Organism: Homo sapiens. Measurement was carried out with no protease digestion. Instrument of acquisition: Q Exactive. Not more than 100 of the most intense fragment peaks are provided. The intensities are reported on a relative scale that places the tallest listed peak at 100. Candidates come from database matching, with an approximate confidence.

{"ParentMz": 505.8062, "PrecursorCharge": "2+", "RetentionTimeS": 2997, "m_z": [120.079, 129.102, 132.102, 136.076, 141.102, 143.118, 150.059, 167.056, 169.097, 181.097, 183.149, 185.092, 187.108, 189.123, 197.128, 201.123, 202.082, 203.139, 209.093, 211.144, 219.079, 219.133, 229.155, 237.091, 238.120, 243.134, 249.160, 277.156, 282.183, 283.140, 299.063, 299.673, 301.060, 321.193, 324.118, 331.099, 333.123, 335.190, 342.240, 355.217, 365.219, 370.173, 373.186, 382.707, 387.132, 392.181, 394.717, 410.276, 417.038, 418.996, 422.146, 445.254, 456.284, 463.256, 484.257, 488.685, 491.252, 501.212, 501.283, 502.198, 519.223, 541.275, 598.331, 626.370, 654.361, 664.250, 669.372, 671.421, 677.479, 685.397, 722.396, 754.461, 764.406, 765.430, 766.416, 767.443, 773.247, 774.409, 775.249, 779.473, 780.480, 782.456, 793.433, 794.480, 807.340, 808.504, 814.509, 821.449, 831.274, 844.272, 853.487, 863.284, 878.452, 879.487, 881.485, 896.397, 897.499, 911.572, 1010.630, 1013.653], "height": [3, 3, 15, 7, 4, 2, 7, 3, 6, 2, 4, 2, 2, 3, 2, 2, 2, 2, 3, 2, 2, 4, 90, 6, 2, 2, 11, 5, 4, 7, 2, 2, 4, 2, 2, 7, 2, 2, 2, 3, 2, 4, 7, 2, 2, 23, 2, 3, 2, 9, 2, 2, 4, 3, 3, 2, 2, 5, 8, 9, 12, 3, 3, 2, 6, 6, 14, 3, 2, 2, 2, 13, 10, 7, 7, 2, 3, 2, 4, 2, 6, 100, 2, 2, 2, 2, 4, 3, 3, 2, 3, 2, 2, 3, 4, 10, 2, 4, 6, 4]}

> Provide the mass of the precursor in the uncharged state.
1009.598 Da, where the mass equals 2 times (m/z − 1.00728).

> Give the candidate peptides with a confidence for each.
KPFQPALPL (secure, 99%)

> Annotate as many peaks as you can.
782.456 b7 | 229.155 y2 | 132.102 y1 | 669.372 b6 | 754.461 a7 | 501.283 b4 | 765.430 b7-17 | 373.186 int PFQ | 654.361 int PFQPAL | 169.097 int PA | 282.183 int PAL | 141.102 int PA-28 | 484.257 b4-17 | 541.275 int PFQPA | 355.217 b3-18 | 598.331 b5 | 120.079 imm(F) | 211.144 y2-18 | 299.673 b5^2 | 342.240 y3 | 335.190 b6^2

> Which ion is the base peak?
m/z: 782.456 | Ion: b7 | Description: the first 7 residues (KPFQPAL), charge 1+

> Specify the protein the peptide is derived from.
Germinal-center associated nuclear protein (MCM3AP, O60318), residues 1490 to 1498.

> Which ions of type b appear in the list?
b4, b5, b6 and b7.